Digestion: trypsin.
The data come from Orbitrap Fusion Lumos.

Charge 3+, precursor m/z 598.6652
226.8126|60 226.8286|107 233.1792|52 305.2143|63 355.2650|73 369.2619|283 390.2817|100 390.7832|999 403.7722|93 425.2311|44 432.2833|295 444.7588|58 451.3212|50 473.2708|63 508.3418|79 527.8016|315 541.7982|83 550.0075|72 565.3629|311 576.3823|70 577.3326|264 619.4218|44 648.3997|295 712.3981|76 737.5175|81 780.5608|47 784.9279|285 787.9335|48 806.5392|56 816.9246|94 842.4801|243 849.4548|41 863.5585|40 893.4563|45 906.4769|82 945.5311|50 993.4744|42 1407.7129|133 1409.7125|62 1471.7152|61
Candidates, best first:
1) [+304.2071]-K[+304.2071]C[+47.9847]GHM[+15.9949]GGK[+304.2071], 90%
Explained intensity: 41%; Cleavages seen: 7 of 7; Residues whose order the peaks leave open: none
Marked peaks: 305.2143 tag ion, 369.2619 b1++, 425.2311 y5++, 444.7588 b2++, 451.3212 y1, 473.2708 b3++, 508.3418 y2, 541.7982 b4++, 565.3629 y3, 577.3326 precursor-CH4SO+++, 648.3997 y4-CH4SO, 712.3981 y4, 737.5175 b1, 842.4801 y6-CH4SO, 849.4548 y5, 906.4769 y6, 945.5311 b3, 993.4744 y7-CH4SO